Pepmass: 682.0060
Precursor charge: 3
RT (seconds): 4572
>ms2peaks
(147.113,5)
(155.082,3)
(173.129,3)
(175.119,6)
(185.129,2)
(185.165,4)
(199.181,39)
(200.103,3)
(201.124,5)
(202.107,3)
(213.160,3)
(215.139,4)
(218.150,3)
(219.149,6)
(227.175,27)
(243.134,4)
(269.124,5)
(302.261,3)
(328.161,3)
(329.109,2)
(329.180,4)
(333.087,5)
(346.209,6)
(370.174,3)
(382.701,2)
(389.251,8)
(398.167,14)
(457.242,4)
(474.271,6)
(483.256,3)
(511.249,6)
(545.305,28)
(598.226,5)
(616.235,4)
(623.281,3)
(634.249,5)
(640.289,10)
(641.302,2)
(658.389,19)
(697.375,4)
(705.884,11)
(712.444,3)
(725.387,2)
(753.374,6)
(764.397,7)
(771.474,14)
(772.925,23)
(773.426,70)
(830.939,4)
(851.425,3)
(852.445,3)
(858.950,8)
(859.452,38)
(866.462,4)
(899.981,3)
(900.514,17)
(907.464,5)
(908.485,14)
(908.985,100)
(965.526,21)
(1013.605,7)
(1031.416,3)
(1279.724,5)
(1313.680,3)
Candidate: GDC[+57.0215]STLPGNELELIAQQAK
Confidence: secure
Cleavages seen: 11 of 18; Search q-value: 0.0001; Protein: alkaline phosphatase (Esi_0002_0097, D7FQ12); Organism: Ectocarpus siliculosus; Residues the ladder does not order: G1-C3, S4-L6, P7-E10
Assignments: 147.113 y1, 218.150 y2, 346.209 y3, 474.271 y4, 545.305 y5, 658.389 y6, 771.474 y7, 900.514 y8, 1013.605 y9, 705.884 y13++, 333.087 b3, 634.249 b6, 1031.416 b10, 201.124 y2-NH3, 329.180 y3-NH3, 457.242 y4-NH3, 697.375 y13-NH3++, 616.235 b6-H2O, 269.124 int. PGN, 328.161 int. AQQ, 398.167 int. PGNE, 511.249 int. PGNEL

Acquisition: Species of origin: Ectocarpus siliculosus. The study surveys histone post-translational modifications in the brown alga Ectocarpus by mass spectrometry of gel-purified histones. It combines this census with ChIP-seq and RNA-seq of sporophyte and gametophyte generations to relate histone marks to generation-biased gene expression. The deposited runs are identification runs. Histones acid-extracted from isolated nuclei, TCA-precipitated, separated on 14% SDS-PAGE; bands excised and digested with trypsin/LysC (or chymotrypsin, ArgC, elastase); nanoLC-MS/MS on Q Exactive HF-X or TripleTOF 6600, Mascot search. The sample: strain: Ec32; material: histones from isolated nuclei; extract: acid-extracted histones, SDS-PAGE gel band, protease digest. Digestion: trypsin. Instrument: Q Exactive HF-X; fragmentation: HCD.